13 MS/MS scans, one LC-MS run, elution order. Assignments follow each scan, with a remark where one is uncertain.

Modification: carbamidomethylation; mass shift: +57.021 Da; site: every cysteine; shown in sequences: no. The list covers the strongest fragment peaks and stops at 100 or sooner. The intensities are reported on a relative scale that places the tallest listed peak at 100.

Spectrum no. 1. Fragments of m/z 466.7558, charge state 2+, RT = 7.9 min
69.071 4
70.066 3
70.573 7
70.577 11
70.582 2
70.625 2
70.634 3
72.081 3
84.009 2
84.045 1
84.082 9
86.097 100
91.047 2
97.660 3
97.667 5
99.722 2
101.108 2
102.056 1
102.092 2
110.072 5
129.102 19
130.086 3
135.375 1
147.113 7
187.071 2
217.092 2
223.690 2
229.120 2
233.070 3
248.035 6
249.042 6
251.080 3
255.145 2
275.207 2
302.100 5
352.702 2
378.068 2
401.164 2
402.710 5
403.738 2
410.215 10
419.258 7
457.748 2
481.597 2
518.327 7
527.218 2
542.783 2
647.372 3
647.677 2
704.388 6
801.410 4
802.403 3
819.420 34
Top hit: IDGEVGSKK (very strong)
Assignments: 72.081 immonium V | 84.045 immonium E-H2O | 84.082 immonium K-NH3 | 86.097 immonium L/I | 101.108 immonium K | 102.056 immonium E | 129.102 y1-H2O | 130.086 y1-NH3 | 147.113 y1 | 187.071 int GE | 229.120 b2 | 275.207 y2 | 302.100 int DGE | 352.702 y7^2 | 401.164 int DGEV | 410.215 y8^2 | 419.258 y4 | 457.748 prec-H2O^2 | 518.327 y5 | 647.372 y6 | 704.388 y7 | 801.410 y8-H2O | 802.403 y8-NH3 | 819.420 y8

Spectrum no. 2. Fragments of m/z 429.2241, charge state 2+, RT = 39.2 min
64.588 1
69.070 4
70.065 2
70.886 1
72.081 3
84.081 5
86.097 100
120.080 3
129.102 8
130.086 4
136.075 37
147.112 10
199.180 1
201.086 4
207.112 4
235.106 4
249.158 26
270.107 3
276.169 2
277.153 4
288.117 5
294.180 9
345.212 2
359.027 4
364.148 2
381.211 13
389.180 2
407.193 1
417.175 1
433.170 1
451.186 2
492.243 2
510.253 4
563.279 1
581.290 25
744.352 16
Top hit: IYAESFK (very strong)
Assignments: 84.081 immonium K-NH3 | 86.097 immonium L/I | 120.080 immonium F | 129.102 y1-H2O | 130.086 y1-NH3 | 136.075 immonium Y | 147.112 y1 | 201.086 int AE | 207.112 int YA-CO | 235.106 int YA | 249.158 a2 | 270.107 int AES-H2O | 276.169 y2-H2O | 277.153 b2 | 288.117 int AES | 294.180 y2 | 364.148 int YAE | 381.211 y3 | 492.243 y4-H2O | 510.253 y4 | 563.279 y5-H2O | 581.290 y5 | 744.352 y6

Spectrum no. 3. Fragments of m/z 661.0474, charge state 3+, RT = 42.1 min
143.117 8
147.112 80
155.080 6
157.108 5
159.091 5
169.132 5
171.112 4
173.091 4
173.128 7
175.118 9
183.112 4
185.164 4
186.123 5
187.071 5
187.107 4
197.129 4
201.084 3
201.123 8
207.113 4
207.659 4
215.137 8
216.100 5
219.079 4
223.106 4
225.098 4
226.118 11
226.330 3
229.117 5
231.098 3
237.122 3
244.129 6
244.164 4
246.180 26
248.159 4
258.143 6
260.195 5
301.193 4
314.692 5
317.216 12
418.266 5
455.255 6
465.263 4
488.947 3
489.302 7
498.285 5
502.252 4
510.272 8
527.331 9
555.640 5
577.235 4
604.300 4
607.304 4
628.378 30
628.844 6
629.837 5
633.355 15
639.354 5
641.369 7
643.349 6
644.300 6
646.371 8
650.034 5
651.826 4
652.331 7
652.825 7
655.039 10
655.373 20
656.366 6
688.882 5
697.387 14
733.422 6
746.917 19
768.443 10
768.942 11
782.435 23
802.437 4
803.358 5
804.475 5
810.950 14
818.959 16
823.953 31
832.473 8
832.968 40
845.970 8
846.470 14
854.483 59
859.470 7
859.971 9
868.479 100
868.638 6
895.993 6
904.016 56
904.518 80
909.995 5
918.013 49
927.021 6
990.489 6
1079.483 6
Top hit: RVTGLTPQQQRQVATAVK (strong)
Assignments: 143.117 int GL-CO | 147.112 y1 | 155.080 int AT-H2O | 171.112 int GL | 173.091 int AT | 197.129 int LT-H2O | 201.123 y4-NH3^2 | 215.137 int LT | 226.118 int PQ | 244.129 int ATA | 246.180 y2 | 258.143 int VTG | 314.692 b6^2 | 317.216 y3 | 418.266 y4 | 489.302 y5 | 527.331 b5 | 628.378 b6 | 633.355 b11^2 | 655.039 prec-H2O^3 | 655.373 prec-NH3^3 | 688.882 b12-NH3^2 | 697.387 b12^2 | 746.917 b13^2 | 782.435 b14^2 | 823.953 b15-H2O^2 | 832.968 b15^2 | 854.483 y16-H2O^2 | 859.470 b16-H2O^2 | 859.971 b16-NH3^2 | 868.479 b16^2 | 904.016 y17-H2O^2 | 904.518 y17-NH3^2 | 918.013 b17^2

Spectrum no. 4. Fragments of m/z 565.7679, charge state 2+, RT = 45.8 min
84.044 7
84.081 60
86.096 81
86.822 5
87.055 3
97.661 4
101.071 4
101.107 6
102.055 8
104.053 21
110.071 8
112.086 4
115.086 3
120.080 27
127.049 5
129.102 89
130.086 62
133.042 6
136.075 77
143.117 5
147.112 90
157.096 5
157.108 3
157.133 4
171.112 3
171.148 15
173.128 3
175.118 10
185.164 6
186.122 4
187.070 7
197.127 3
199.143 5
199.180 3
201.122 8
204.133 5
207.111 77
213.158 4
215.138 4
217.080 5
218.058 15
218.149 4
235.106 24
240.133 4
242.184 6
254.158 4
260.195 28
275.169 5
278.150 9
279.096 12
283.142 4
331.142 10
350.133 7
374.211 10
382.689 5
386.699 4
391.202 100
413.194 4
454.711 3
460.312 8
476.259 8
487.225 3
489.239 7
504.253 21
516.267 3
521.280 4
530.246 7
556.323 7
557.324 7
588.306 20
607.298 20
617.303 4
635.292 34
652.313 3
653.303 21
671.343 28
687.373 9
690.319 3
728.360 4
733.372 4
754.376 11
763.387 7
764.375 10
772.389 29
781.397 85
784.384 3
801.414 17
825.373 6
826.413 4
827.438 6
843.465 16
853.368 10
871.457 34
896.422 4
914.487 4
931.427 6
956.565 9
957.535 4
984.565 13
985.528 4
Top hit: AYDPRSYMK (strong)
Assignments: 84.081 immonium K-NH3 | 101.107 immonium K | 104.053 immonium M | 112.086 immonium R-NH3 | 129.102 y1-H2O | 130.086 y1-NH3 | 136.075 immonium Y | 147.112 y1 | 207.111 a2 | 235.106 b2 | 278.150 y2 | 350.133 b3 | 382.689 y6-NH3^2 | 391.202 y6^2 | 504.253 int PRSY | 530.246 y8^2 | 635.292 int PRSYM | 690.319 b6 | 763.387 y6-H2O | 764.375 y6-NH3 | 781.397 y6 | 896.422 y7

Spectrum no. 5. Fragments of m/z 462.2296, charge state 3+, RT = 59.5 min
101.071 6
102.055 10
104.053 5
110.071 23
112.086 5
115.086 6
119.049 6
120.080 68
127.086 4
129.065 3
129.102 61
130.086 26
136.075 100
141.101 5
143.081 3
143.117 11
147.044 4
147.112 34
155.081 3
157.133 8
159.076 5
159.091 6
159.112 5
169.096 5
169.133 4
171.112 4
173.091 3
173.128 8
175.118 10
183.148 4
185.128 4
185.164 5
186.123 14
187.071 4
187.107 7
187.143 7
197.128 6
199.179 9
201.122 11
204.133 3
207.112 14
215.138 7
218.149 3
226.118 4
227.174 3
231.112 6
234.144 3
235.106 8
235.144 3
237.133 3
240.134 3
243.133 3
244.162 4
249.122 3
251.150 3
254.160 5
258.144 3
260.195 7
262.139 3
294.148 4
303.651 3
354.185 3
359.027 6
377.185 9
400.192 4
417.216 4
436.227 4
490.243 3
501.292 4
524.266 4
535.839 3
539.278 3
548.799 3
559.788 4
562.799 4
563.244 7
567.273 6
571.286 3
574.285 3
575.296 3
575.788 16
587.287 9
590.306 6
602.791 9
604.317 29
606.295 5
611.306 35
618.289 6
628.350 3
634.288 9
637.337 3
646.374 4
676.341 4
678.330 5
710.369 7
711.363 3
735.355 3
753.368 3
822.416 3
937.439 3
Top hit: unidentified

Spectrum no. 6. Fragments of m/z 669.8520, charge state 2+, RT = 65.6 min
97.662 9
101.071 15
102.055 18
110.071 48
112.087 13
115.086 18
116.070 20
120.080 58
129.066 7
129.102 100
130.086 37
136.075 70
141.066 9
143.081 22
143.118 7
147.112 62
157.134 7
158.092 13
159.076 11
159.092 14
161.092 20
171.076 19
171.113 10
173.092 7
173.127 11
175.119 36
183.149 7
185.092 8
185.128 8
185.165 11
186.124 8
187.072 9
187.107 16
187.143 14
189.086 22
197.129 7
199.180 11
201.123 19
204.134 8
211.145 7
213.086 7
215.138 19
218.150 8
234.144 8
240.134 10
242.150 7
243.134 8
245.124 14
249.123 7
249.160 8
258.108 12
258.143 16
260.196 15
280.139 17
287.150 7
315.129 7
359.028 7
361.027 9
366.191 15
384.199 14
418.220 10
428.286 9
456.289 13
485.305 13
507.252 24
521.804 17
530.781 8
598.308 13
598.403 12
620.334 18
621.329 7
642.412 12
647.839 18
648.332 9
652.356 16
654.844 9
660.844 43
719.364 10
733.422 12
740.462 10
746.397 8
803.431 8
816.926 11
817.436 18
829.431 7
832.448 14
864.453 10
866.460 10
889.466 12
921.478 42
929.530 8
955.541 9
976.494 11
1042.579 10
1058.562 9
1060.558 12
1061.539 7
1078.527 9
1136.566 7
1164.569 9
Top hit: GGFRGMLLGSTSR (very strong)
Assignments: 112.087 immonium R-NH3 | 120.080 immonium F | 158.092 y1-NH3 | 175.119 y1 | 240.134 int LGS-H2O | 245.124 y2-NH3 | 258.143 int LGS | 418.220 b4 | 507.252 y5 | 530.781 y10-NH3^2 | 620.334 y6 | 660.844 prec-H2O^2 | 719.364 b7 | 733.422 y7 | 832.448 b8 | 864.453 y8 | 889.466 b9 | 921.478 y9 | 976.494 b10 | 1060.558 y10-NH3 | 1164.569 b12

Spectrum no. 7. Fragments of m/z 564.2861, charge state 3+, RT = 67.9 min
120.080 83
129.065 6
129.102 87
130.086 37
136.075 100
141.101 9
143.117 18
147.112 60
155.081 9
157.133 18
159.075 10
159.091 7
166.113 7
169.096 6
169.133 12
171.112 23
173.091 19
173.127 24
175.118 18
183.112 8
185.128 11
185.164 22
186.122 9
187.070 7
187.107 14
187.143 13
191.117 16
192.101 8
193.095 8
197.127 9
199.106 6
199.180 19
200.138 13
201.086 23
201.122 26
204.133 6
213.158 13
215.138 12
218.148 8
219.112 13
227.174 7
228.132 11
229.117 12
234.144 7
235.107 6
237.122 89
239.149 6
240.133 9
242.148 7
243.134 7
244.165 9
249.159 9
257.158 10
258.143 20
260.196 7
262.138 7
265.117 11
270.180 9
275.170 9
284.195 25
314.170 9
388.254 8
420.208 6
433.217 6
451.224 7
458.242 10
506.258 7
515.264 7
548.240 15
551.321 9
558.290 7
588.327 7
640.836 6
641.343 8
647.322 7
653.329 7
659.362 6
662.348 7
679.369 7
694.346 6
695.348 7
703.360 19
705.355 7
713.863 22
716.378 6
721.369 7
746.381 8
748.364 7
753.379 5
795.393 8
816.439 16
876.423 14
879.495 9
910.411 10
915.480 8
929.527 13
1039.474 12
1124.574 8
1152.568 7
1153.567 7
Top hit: TYFERDSIQYLQK (very strong)
Assignments: 120.080 immonium F | 129.102 y1-H2O | 130.086 y1-NH3 | 136.075 immonium Y | 147.112 y1 | 237.122 a2 | 257.158 y2-H2O | 258.143 y2-NH3 | 265.117 b2 | 275.170 y2 | 388.254 y3 | 433.217 int FER | 548.240 int FERD | 551.321 y4 | 662.348 y5-NH3 | 679.369 y5 | 705.355 y11-NH3^2 | 713.863 y11^2 | 795.393 y12^2 | 879.495 y7

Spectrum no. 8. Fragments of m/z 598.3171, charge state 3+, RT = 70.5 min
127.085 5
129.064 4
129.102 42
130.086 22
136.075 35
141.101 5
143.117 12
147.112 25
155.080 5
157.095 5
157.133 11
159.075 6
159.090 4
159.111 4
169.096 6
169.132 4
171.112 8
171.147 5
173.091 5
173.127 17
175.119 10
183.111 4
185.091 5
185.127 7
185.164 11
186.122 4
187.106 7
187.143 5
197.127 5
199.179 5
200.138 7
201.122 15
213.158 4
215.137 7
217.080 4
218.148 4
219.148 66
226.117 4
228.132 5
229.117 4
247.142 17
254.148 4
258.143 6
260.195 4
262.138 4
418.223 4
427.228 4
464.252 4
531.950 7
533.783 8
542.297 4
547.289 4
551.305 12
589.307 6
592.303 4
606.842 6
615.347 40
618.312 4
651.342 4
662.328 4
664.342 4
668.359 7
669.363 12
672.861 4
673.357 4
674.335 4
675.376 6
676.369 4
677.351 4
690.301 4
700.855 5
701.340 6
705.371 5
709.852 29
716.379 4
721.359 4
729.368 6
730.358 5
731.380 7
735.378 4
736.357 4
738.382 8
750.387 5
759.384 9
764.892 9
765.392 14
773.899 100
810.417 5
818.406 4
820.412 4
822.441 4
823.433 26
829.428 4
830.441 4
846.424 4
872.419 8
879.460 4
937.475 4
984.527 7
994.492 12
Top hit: FVAMDLRVADRATAEK (very strong)
Assignments: 129.102 y1-H2O | 130.086 y1-NH3 | 143.117 int VA-CO | 147.112 y1 | 155.080 int AT-H2O | 171.112 int VA | 173.091 int AT | 201.122 int DL-CO | 219.148 a2 | 229.117 int DL | 247.142 b2 | 258.143 y2-H2O | 615.347 y11^2 | 664.342 b12-H2O^2 | 672.861 y12^2 | 673.357 b12^2 | 675.376 y6 | 738.382 y13^2 | 750.387 b14-H2O^2 | 764.892 y14-H2O^2 | 765.392 y14-NH3^2 | 773.899 y14^2 | 823.433 y15^2

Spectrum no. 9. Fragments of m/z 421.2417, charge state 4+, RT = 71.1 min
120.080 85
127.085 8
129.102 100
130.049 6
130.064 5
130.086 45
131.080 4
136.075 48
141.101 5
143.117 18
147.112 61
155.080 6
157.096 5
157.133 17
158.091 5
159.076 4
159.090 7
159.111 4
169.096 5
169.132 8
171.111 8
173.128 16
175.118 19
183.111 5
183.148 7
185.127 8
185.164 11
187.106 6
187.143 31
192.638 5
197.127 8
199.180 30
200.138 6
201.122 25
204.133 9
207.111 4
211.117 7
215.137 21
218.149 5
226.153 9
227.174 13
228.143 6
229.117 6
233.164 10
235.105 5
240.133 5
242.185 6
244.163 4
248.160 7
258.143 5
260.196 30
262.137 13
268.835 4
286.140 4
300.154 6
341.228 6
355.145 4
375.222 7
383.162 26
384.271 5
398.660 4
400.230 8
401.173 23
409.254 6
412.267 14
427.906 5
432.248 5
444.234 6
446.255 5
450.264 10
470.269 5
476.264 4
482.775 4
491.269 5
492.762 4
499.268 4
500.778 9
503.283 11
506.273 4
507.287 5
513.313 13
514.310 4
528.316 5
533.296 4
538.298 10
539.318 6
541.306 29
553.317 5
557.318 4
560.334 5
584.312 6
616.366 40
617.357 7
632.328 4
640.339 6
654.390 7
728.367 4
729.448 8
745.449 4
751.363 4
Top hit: ARLAELEGPKIEDLK (very strong)
Assignments: 129.102 y1-H2O | 130.086 y1-NH3 | 147.112 y1 | 211.117 b2-NH3 | 228.143 b2 | 242.185 y2-H2O | 260.196 y2 | 300.154 int LEG | 341.228 b3 | 375.222 y3 | 384.271 a4 | 412.267 b4 | 450.264 y8^2 | 470.269 int RLAE | 506.273 y9-NH3^2 | 513.313 a5 | 533.296 b10^2 | 541.306 b5 | 617.357 y5 | 654.390 b6 | 745.449 y6

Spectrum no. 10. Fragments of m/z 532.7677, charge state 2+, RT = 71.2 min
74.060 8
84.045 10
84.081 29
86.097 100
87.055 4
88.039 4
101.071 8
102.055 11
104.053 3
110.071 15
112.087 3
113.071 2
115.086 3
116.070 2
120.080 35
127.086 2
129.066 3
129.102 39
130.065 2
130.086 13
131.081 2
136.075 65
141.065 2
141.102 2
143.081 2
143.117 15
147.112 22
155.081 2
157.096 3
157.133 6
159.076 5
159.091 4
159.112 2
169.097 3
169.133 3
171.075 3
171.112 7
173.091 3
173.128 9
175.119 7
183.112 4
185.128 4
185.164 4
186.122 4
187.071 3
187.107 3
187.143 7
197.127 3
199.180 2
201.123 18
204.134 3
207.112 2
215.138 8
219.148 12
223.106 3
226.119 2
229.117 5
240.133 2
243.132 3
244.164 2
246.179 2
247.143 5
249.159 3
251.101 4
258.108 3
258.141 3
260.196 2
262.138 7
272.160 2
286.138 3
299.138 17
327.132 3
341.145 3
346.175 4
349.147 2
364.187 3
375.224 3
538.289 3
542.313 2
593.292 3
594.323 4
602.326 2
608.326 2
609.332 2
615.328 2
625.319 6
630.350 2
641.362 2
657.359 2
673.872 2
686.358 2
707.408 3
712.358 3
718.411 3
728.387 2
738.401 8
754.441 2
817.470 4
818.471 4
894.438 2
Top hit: YYISYLDK (strong)
Assignments: 84.081 immonium K-NH3 | 86.097 immonium L/I | 88.039 immonium D | 129.102 y1-H2O | 130.086 y1-NH3 | 136.075 immonium Y | 147.112 y1 | 262.138 y2 | 299.138 a2 | 327.132 b2 | 346.175 int YIS-H2O | 364.187 int YIS | 375.224 y3 | 538.289 y4 | 625.319 y5 | 738.401 y6

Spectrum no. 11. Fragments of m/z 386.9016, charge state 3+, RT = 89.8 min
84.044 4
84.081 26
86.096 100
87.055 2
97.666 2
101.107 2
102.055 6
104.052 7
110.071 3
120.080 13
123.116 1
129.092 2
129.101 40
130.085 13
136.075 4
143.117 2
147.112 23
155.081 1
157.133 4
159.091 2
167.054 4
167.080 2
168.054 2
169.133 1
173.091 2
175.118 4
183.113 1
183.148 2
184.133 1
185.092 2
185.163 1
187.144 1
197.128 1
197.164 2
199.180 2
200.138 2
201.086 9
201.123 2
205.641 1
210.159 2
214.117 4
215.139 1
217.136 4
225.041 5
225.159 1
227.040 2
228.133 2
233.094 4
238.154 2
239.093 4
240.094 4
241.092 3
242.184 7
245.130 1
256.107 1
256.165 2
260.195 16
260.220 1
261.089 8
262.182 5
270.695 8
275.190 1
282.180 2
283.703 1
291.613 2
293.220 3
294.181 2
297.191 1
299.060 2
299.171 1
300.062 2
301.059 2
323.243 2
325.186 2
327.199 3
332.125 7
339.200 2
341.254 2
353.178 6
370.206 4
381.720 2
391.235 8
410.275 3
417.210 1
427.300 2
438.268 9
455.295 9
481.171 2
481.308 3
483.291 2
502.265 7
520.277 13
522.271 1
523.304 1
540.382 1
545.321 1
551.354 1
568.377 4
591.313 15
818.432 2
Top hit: LKVNIAEMLK (very strong)
Assignments: 84.044 immonium E-H2O | 84.081 immonium K-NH3 | 86.096 immonium L/I | 87.055 immonium N | 101.107 immonium K | 102.055 immonium E | 104.052 immonium M | 129.101 y1-H2O | 130.085 y1-NH3 | 147.112 y1 | 173.091 int AE-CO | 200.138 int NI-CO | 201.086 int AE | 214.117 int VN | 217.136 int ML-CO | 225.159 b2-NH3 | 228.133 int NI | 233.094 int EM-CO | 242.184 b2 | 245.130 int ML | 260.195 y2 | 261.089 int EM | 299.171 int NIA | 323.243 b3-H2O | 327.199 int VNI | 332.125 int AEM | 341.254 b3 | 391.235 y3 | 427.300 a4 | 438.268 b4-NH3 | 455.295 b4 | 502.265 y4-H2O | 520.277 y4 | 523.304 y9^2 | 540.382 a5 | 551.354 b5-NH3 | 568.377 b5 | 591.313 y5 | 818.432 y7

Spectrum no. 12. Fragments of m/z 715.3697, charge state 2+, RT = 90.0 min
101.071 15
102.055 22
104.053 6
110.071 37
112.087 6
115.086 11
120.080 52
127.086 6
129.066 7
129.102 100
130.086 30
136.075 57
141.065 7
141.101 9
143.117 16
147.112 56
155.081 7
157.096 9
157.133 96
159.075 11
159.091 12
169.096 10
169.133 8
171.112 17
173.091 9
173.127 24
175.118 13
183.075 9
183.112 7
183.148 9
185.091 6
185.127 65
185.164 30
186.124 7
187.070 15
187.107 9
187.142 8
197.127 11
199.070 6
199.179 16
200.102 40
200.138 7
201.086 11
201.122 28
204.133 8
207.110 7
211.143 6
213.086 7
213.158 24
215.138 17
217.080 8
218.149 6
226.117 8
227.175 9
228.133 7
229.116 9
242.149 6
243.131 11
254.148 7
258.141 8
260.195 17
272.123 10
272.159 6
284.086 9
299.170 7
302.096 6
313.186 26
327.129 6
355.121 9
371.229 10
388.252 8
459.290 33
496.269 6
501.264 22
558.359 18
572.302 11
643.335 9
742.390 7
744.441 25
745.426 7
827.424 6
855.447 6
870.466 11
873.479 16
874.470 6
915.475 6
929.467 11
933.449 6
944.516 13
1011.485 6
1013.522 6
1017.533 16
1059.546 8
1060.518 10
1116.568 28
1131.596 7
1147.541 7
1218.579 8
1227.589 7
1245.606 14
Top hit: unidentified

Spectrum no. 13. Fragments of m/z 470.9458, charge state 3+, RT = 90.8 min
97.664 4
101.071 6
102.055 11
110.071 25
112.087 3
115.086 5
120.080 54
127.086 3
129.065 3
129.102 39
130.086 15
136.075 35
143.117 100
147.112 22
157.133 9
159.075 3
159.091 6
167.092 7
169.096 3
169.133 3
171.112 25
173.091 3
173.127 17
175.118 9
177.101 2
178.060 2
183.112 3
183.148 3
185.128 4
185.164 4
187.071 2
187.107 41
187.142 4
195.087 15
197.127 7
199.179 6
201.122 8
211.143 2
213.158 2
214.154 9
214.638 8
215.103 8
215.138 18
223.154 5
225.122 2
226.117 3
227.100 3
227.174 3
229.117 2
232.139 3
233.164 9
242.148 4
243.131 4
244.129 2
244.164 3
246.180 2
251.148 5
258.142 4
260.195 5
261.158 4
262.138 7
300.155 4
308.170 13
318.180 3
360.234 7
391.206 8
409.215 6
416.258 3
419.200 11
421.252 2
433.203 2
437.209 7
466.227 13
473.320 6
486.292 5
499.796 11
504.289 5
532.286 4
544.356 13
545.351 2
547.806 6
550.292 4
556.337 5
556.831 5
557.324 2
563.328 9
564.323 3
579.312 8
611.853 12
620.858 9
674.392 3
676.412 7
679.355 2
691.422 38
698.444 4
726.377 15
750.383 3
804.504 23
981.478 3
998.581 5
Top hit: GIEIGHIFALGRK (very strong)
Assignments: 102.055 immonium E | 110.071 immonium H | 112.087 immonium R-NH3 | 120.080 immonium F | 129.102 y1-H2O | 130.086 y1-NH3 | 143.117 a2 | 147.112 y1 | 157.133 int AL-CO | 167.092 int GH-CO | 171.112 b2 | 185.128 int AL | 195.087 int GH | 215.138 int IE-CO | 223.154 int HI-CO | 225.122 int IE-H2O | 233.164 int IF-CO | 242.148 int ALG | 243.131 int IE | 251.148 int HI | 261.158 int IF | 300.155 b3 | 308.170 int IGH | 360.234 y3 | 421.252 int IGHI | 437.209 int EIGH | 473.320 y4 | 499.796 y9^2 | 544.356 y5 | 556.337 y10^2 | 611.853 y11-H2O^2 | 620.858 y11^2 | 674.392 y6-NH3 | 691.422 y6 | 804.504 y7 | 998.581 y9

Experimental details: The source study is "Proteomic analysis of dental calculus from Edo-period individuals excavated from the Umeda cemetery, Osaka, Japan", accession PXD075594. Palaeoproteomic analysis of dental calculus from premodern commoners buried in an urban cemetery, used to identify dietary proteins and assess the accessibility of food items. Calculus from each individual was extracted separately, and EDTA and pellet fractions were analysed by LC-MS/MS alongside bone collagen stable isotope analysis. Digest: trypsin. Tandem mass spectra were obtained on Q Exactive Plus by means of HCD fragmentation.